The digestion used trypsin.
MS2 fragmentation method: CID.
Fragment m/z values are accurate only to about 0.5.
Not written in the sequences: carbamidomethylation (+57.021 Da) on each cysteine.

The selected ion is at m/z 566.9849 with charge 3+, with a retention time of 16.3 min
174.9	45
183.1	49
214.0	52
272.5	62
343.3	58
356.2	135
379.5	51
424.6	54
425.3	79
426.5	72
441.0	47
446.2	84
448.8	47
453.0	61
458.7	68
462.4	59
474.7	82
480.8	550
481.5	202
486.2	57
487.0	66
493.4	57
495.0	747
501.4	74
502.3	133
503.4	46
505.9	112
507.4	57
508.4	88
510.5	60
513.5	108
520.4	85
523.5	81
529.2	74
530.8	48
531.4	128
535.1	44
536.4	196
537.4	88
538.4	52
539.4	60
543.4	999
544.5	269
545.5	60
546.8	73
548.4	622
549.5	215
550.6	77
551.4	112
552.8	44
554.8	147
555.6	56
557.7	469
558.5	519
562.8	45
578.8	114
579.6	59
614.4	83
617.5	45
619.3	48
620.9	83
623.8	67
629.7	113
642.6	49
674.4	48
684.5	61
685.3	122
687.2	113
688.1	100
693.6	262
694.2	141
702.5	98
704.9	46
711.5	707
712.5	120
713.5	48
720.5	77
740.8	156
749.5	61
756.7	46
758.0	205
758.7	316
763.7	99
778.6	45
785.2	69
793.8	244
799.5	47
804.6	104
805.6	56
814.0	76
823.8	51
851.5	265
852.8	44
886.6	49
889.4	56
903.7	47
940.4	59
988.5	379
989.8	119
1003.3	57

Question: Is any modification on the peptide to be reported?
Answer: Nope.

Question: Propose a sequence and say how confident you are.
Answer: LAEQGRPVHPAPSALR (near certain, 99%)

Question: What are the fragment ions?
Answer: 356.2 (y7 2+) | 446.2 (y4) | 474.7 (y9 2+) | 495.0 (b9 2+) | 505.9 (y14 3+) | 543.4 (y5) | 544.5 (y5 13C) | 578.8 (b11 2+) | 614.4 (y6) | 629.7 (y12 2+) | 693.6 (y13 2+) | 711.5 (y7) | 712.5 (y7 13C) | 758.0 (y14 2+) | 793.8 (y15 2+) | 851.5 (b8) | 988.5 (b9)

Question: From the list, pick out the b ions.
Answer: b8, b9 and b11.